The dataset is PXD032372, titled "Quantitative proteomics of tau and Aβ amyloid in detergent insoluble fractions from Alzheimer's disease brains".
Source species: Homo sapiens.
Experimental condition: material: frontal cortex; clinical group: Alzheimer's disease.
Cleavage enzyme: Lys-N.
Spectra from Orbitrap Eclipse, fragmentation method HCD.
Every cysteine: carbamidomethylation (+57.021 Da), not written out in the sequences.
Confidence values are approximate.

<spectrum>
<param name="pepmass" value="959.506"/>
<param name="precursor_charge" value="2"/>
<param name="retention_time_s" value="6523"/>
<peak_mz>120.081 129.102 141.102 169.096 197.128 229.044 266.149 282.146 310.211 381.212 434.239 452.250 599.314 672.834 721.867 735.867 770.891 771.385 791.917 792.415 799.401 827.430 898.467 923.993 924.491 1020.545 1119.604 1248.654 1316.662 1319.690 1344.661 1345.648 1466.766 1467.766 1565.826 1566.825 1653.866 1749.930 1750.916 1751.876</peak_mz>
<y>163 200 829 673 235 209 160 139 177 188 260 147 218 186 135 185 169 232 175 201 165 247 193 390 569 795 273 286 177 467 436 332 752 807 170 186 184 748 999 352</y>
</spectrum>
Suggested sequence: unassigned